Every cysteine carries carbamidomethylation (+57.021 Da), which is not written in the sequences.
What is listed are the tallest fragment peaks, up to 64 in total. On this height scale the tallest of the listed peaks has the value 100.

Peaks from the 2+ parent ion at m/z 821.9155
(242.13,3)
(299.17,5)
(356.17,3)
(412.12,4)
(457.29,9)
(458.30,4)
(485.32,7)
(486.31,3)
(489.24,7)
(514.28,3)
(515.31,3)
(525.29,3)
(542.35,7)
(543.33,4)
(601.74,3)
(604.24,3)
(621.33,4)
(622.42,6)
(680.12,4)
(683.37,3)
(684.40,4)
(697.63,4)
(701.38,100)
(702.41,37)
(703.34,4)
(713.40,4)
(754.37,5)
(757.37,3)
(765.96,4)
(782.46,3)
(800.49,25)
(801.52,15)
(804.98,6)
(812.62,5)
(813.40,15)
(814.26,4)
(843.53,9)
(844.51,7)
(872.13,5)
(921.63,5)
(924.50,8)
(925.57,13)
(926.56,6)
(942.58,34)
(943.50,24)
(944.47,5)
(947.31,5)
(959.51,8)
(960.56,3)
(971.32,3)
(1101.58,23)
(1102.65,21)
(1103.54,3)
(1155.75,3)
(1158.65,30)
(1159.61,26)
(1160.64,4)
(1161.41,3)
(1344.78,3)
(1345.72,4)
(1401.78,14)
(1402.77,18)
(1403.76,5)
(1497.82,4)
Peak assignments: 489.24 = y4; 604.24 = y5; 701.38 = y6; 800.49 = y7; 1101.58 = y10; 1158.65 = y11; 1344.78 = y12; 1401.78 = y13; 242.13 = b2; 299.17 = b3; 485.32 = b4; 542.35 = b5; 843.53 = b8; 942.58 = b9; 683.37 = y6-H2O; 684.40 = y6-NH3; 782.46 = y7-H2O; 525.29 = b5-NH3; 621.33 = b6-H2O; 622.42 = b6-NH3; 924.50 = b9-H2O; 925.57 = b9-NH3; 457.29 = a4; 514.28 = a5; 702.41 = y6 isotope; 801.52 = y7 isotope; 926.56 = b9-NH3 isotope; 943.50 = b9 isotope; 1159.61 = y11 isotope
Best match: IQGWGPGFVPDNLDK (0.99)
Chemical formula: C76H111N19O22
Calculated mass: 1641.8151 Da
Precursor mass error: +0.8 ppm
Intensity explained: 70%
Backbone bonds with an ion: 8 of 14
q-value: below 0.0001
From protein: Cysteine synthase (H641_03205, U1FCR7)
Stretches of unproven order: I1-Q2, P6-F8, N12-K15

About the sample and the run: The origin of the sample is Cutibacterium granulosum DSM 20700. Digestion enzyme: trypsin. For these measurements the instrument was Orbitrap Fusion Lumos and fragmentation was done by CID. The fragment scans are low resolution (about ±0.5 m/z).